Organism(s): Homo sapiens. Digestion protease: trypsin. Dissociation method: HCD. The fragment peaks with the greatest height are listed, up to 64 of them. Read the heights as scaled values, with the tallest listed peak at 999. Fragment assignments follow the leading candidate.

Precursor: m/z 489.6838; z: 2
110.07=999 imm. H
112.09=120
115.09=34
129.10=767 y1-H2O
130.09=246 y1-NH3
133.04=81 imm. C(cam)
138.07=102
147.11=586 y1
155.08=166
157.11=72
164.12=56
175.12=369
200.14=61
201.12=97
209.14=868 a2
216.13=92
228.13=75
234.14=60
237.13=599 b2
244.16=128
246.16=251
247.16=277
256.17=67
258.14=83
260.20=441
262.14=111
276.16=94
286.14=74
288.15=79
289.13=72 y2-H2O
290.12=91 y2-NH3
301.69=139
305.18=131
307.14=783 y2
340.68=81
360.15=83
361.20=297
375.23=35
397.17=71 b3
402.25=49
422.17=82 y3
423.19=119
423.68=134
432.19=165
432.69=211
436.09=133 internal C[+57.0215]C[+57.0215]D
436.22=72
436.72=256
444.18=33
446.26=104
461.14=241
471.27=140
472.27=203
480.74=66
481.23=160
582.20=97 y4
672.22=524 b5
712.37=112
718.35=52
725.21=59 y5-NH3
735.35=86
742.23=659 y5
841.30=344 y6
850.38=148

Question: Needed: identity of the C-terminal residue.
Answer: K, lysine.

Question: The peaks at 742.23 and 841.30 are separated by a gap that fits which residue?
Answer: A difference of 99.07 is observed; it matches valine (V), residue mass 99.07.

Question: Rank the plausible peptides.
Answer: HVC[+57.0215]C[+57.0215]DC[+57.0215]K (firm, 99%)

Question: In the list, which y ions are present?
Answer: y1, y2, y3, y4, y5 and y6.

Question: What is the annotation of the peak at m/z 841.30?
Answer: The peak at m/z 841.30 is the ion y6, which here means the last 6 residues (VCCDCK), charge 1+.

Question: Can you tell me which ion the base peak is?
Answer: m/z 110.07 is identified as imm. H, representing the immonium ion of histidine.